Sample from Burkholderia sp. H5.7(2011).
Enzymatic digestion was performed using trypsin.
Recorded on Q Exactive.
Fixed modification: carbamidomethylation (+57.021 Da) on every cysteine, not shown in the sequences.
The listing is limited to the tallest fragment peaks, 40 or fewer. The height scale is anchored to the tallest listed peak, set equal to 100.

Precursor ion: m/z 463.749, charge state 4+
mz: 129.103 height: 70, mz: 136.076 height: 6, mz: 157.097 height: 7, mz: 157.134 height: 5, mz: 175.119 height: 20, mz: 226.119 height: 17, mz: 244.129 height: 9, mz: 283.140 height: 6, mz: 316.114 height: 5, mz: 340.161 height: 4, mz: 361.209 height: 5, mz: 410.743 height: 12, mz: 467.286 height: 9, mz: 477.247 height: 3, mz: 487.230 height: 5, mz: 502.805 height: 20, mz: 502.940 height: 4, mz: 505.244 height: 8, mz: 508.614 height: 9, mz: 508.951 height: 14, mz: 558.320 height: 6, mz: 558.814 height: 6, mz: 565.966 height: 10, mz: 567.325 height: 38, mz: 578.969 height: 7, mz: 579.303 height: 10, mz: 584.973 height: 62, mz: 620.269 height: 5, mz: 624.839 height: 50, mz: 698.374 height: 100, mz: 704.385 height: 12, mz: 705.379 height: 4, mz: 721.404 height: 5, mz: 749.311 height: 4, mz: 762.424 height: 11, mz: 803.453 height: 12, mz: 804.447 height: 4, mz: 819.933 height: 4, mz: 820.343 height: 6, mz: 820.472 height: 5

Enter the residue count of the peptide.
Residue count: 16.

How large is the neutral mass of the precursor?
1850.967 Da, obtained as 4 × (m/z − 1.00728).

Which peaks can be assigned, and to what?
y(1) 175.119
y(5) 721.404
y(5)++ 361.209
y(6) 820.472
y(6)++ 410.743
y(7)++ 467.286
y(8)++ 502.805
y(9)++ 567.325
y(10)++ 624.839
y(11)++ 698.374
y(12)++ 762.424
y(12)+++ 508.614
y(13)++ 819.933
y(14)+++ 565.966
y(15)+++ 584.973
b(2) 157.097
y(5)-NH3 704.385
y(6)-NH3 803.453
y(9)-H2O++ 558.320
y(9)-NH3++ 558.814
a(2) 129.103
internal-DK 244.129
internal-DEA 316.114
imm(Y) 136.076
y(12)+++ isotope 508.951

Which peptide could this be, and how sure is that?
VGGDKFDEAIVNYIRR, firm, 99%

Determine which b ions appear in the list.
b2.

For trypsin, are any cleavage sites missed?
2, on the C-terminal side of K5 and R15.

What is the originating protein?
Cell shape-determining protein MreB (mreB_2, A0A081V893, Burkholderia cepacia), residues 190 to 205; it is shared, with other genes numbering 1.